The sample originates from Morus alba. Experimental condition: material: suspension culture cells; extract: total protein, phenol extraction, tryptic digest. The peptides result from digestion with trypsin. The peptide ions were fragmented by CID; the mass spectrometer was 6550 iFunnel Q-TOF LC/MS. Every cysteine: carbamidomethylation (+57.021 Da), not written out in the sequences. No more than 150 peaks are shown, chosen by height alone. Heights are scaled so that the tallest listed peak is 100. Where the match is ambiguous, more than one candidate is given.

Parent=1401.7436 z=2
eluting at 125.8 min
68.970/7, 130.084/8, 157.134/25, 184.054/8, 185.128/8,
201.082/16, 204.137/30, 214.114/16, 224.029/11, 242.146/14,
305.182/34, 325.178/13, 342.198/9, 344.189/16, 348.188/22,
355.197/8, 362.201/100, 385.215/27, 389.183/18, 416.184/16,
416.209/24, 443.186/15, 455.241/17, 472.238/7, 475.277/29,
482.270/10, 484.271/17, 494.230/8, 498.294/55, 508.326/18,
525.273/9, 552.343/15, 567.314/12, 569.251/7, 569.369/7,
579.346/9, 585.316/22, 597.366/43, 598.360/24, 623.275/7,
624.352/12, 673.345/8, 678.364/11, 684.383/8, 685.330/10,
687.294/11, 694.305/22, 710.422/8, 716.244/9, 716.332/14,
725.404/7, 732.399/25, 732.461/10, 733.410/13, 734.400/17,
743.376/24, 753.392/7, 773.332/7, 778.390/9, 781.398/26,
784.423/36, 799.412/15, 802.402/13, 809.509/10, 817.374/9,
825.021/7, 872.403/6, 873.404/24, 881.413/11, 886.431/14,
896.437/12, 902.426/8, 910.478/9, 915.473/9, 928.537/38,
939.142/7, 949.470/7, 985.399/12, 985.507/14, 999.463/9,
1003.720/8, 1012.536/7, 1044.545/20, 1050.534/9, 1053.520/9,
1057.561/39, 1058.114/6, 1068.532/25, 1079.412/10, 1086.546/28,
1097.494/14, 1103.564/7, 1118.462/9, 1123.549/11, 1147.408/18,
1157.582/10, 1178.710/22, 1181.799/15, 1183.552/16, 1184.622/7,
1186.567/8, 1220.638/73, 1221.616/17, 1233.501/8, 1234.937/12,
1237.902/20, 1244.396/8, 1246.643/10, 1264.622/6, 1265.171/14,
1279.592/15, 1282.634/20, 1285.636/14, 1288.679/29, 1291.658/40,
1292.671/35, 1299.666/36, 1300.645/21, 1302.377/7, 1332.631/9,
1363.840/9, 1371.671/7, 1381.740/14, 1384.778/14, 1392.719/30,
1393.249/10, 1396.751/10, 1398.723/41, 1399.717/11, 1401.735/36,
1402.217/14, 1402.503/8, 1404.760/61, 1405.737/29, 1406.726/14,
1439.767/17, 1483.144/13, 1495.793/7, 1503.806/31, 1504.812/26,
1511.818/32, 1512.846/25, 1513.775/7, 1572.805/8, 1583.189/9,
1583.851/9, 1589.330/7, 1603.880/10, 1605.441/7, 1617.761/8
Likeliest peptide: AIAELVSDWTNVVLAYEPVWAIGTGK
Assignment confidence: almost certain
Competing matches: none
PTMs: none
Elemental formula: C131H200N30O38
Error: +3.1 ppm
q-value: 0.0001
Source protein: Triosephosphate isomerase, cytosolic (L484_010743, W9S728)
Position in protein: 150-175
Stretches of unproven order: A1-I2, A3-E4, N11-V12, P18-V19, W20-I22, G25-K26
Annotated peaks:
ion	m/z
y4	362.201
y11	1220.638
y13	1404.760
b5	498.294
b6	597.366
b13	1398.723
y12	1291.658
y10	1057.561
y9	928.537
b12	1299.666
y12 M+1	1292.671
y3	305.182
b14	1511.818
y14	1503.806
y2	204.137
precursor-18^2+	1392.719
b10	1086.546
b4	385.215
b8-18	781.398
y14 M+1	1504.812
b10-18	1068.532
y7	732.399
a2	157.134
b12-17	1282.634
y4-18	344.189
b11-17	1183.552
b8	799.412
b9	985.507
y23-18^2+	1265.171
internal PVWAIG	624.352
b13 M+1	1399.717
precursor-17^2+	1393.249
b6-18	579.346
b7	684.383
b2	185.128
y20^2+	1103.564
a6	569.369